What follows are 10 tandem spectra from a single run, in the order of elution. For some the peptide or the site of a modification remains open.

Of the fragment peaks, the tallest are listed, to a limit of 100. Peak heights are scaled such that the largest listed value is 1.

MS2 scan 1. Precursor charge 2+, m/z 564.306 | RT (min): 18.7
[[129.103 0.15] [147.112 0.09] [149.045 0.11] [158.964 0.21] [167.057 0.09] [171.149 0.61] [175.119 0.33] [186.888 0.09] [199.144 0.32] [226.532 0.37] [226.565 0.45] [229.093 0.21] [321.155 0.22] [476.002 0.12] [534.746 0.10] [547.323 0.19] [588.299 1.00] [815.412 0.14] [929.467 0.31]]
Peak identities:
147.112  y1
588.299  y5
815.412  y8
929.467  y9
199.144  b2
129.103  y1-H2O
171.149  a2
229.093  internal NGG
Peptide call: VVNGGIPENTK (strong, 90%)
Formula: C48H82N14O17
Intensity explained: 55%
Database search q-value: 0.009
Measured neutral mass: 1126.597 Da
Order not shown by the fragments: G4-I6, P7-T10

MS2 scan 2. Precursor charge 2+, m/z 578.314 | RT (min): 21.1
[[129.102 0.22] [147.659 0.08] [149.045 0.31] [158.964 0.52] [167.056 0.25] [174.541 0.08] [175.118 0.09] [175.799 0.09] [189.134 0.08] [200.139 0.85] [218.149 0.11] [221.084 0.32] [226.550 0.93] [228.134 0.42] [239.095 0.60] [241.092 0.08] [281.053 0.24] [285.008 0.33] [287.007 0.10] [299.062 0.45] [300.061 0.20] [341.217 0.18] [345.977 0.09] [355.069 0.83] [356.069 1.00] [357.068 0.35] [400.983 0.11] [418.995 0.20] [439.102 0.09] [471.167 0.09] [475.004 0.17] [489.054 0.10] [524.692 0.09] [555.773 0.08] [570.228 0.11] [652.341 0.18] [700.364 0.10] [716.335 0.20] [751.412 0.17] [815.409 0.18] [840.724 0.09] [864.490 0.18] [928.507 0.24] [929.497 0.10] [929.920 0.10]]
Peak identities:
716.335  y6
815.409  y7
928.507  y8
228.134  b2
341.217  b3
129.102  y1-H2O
652.341  y6-CH4SO
751.412  y7-CH4SO
864.490  y8-CH4SO
200.139  a2
Peptide call: NILVGEHM(ox)VK (strong, 90%)
Formula: C50H86N14O15S
Intensity explained: 25%
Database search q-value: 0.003
Measured neutral mass: 1154.613 Da
Order not shown by the fragments: N1-I2, G5-K10

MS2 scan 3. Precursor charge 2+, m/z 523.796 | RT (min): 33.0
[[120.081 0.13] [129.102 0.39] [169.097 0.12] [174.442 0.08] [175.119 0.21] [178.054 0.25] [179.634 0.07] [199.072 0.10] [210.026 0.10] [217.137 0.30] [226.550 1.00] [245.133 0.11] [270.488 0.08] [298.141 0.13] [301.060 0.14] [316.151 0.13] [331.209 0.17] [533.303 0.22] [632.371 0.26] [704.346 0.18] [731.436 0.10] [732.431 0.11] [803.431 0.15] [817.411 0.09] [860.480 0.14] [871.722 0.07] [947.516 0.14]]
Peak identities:
175.119  y1
533.303  y5
632.371  y6
731.436  y7
860.480  y8
947.516  y9
316.151  b3
169.097  b2-H2O
298.141  b3-H2O
Peptide call: VSEVVSTLGR (very strong, 99%)
Formula: C44H79N13O16
Intensity explained: 29%
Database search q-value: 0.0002
Measured neutral mass: 1045.577 Da
Order not shown by the fragments: S6-G9

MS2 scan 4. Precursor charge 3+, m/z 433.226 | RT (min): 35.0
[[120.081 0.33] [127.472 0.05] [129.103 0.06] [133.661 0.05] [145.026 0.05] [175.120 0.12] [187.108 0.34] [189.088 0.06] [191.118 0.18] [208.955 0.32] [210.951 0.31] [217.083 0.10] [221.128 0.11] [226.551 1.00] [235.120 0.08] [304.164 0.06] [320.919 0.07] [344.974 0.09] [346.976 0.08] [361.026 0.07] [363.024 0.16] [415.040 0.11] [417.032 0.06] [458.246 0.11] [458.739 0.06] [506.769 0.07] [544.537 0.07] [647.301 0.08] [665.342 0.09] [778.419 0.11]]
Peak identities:
175.120  y1
665.342  y6
778.419  y7
458.246  y8^2
506.769  y9^2
187.108  a2
120.081  immonium F
Peptide call: DVAPHLAQSGFR (strong, 90%)
Formula: C57H88N18O17
Intensity explained: 26%
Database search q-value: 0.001
Measured neutral mass: 1296.656 Da
Order not shown by the fragments: D1-A3, A7-F11

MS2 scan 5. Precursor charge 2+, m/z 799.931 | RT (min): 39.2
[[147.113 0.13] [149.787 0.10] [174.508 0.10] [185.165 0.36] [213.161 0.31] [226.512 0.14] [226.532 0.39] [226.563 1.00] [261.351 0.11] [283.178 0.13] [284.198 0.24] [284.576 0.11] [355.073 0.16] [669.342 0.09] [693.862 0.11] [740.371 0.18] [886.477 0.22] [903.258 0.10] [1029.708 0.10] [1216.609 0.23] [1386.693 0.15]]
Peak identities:
147.113  y1
886.477  y8
1216.609  y11
1386.693  y13
693.862  y13^2
213.161  b2
284.198  b3
185.165  a2
283.178  internal PGK
669.342  internal PGKEAW
Peptide call: VIAVDTNPGKEAWAK (strong, 90%)
Formula: C72H115N19O22
Intensity explained: 44%
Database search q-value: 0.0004
Measured neutral mass: 1597.847 Da
Order not shown by the fragments: V1-I2, D5-N7, P8-A14

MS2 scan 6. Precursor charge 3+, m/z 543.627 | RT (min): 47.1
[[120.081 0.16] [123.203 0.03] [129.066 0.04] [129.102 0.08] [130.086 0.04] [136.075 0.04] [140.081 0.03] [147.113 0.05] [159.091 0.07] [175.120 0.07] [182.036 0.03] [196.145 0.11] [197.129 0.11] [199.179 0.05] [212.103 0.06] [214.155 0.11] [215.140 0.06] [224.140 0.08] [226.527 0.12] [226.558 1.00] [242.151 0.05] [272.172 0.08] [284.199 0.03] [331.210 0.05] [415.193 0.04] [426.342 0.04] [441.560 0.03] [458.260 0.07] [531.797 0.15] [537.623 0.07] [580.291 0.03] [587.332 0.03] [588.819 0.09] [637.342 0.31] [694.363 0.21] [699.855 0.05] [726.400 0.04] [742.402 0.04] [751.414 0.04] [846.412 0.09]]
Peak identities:
175.120  y1
458.260  y8^2
531.797  y9^2
588.819  y10^2
637.342  y11^2
694.363  y12^2
242.151  b2
726.400  y6-NH3
742.402  y13-NH3^2
224.140  b2-H2O
214.155  a2
537.623  precursor-H2O^3
120.081  immonium F
Peptide call: QLNPNFTAPARPFR (strong, 90%)
Formula: C74H113N23O19
Intensity explained: 37%
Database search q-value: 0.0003
Measured neutral mass: 1627.859 Da
Order not shown by the fragments: Q1-L2, T7-F13

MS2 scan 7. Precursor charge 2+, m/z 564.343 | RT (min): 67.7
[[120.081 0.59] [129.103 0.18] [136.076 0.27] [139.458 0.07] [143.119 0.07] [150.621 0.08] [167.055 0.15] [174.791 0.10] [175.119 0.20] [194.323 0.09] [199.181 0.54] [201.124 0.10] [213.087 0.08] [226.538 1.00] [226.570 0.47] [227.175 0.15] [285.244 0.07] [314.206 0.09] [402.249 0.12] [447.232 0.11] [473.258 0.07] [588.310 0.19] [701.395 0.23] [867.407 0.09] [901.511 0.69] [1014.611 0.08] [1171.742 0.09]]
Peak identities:
175.119  y1
402.249  y3
588.310  y5
701.395  y6
901.511  y8
1014.611  y9
227.175  b2
314.206  b3
199.181  a2
Peptide call: IISLLADNIR (very strong, 99%)
Formula: C50H90N14O15
Intensity explained: 38%
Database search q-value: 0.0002
Measured neutral mass: 1126.671 Da
Order not shown by the fragments: A6-D7, N8-I9

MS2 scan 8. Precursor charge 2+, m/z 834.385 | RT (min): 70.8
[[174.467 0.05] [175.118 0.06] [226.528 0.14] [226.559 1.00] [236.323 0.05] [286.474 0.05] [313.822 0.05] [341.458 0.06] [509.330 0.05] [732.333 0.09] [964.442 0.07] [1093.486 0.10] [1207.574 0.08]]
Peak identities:
175.118  y1
964.442  y8
1093.486  y9
732.333  y12-H2O^2
Peptide call: SVQM(ox)LEEAMETVER (weak, 60%)
Measured neutral mass: 1666.755 Da

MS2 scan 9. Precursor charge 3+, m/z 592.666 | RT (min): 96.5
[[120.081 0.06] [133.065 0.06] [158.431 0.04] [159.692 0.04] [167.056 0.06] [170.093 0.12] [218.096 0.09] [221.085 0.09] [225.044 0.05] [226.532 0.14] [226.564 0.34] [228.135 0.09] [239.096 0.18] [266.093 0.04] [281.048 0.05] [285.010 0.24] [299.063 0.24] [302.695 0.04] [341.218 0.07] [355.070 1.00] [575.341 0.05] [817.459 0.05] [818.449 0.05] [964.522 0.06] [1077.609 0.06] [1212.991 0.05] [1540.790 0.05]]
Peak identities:
817.459  y7
964.522  y8
1077.609  y9
218.096  a2
120.081  immonium F
Peptide call: NMINILLFVAEQSKR (weak, 60%)
Measured neutral mass: 1774.976 Da

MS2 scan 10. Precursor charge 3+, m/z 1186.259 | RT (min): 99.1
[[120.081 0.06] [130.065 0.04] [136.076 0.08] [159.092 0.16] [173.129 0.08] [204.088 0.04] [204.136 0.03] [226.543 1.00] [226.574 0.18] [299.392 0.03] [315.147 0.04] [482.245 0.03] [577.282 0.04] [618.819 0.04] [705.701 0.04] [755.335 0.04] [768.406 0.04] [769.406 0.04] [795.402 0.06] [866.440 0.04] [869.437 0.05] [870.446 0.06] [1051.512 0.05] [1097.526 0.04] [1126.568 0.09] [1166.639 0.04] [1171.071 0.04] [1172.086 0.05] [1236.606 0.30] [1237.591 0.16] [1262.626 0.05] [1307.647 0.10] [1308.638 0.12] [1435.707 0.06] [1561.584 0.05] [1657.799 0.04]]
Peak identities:
482.245  y4
795.402  y7
866.440  y8
1236.606  y11
618.819  y11^2
1307.647  y12
1435.707  y13
1166.639  b13
136.076  immonium Y
159.092  immonium W
Peptide call: GAGLGENNLGALVWQLNDIWQAPSWAAIEYSGR (weak, 60%)
Measured neutral mass: 3555.755 Da

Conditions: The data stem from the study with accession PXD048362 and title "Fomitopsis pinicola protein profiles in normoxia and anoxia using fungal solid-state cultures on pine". In terms of species, the sample is from Fomitopsis pinicola. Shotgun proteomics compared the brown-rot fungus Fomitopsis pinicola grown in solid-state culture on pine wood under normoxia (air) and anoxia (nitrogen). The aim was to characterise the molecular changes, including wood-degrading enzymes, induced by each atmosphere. The digesting enzyme was trypsin. The data come from Orbitrap Exploris 480.